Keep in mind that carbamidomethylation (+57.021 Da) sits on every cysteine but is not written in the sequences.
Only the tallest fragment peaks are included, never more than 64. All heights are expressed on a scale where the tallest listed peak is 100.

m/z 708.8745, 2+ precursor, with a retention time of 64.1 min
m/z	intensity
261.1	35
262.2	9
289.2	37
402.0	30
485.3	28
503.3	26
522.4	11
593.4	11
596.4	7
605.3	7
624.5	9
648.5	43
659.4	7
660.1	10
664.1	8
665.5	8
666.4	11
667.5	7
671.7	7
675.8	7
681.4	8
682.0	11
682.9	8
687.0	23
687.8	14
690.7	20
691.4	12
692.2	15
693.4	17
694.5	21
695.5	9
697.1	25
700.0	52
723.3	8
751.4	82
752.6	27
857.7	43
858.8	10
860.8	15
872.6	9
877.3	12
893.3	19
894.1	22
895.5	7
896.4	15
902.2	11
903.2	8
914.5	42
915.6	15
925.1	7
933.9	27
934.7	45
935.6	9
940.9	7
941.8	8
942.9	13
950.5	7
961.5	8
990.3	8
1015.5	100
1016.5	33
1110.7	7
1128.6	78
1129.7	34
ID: (+26.02)-VYITYGTADFLK (confidence 35%) or none of these (confidence 65%)
Neutral mass: 1415.734 Da
Assignments:
261.1	35	a2
262.2	9	?
289.2	37	b2
402.0	30	?
485.3	28	b4-H2O
503.3	26	b4
522.4	11	y4
593.4	11	y5
596.4	7	?
605.3	7	?
624.5	9	?
648.5	43	?
659.4	7	?
660.1	10	?
664.1	8	?
665.5	8	?
666.4	11	b5
667.5	7	?
671.7	7	?
675.8	7	?
681.4	8	?
682.0	11	?
682.9	8	?
687.0	23	?
687.8	14	?
690.7	20	?
691.4	12	?
692.2	15	?
693.4	17	?
694.5	21	y6
695.5	9	y6+i
697.1	25	?
700.0	52	precursor-H2O(2+)
723.3	8	b6
751.4	82	y7
752.6	27	y7+i
857.7	43	?
858.8	10	?
860.8	15	?
872.6	9	?
877.3	12	?
893.3	19	?
894.1	22	?
895.5	7	b8
896.4	15	y8-H2O
902.2	11	?
903.2	8	?
914.5	42	y8
915.6	15	y8+i
925.1	7	?
933.9	27	?
934.7	45	?
935.6	9	?
940.9	7	?
941.8	8	?
942.9	13	?
950.5	7	?
961.5	8	?
990.3	8	?
1015.5	100	y9
1016.5	33	y9+i
1110.7	7	y10-H2O
1128.6	78	y10
1129.7	34	y10+i

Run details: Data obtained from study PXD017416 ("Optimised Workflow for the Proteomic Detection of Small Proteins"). Sample species: Bacillus subtilis subsp. subtilis str. 168. Sample conditions: strain: 168 trp+; material: cells (intracellular proteins); extract: Lys-C digest; method: LTQ Orbitrap Elite, CID. The fragments were produced by CID. Fragment masses are of low resolution, good to about 0.5 m/z.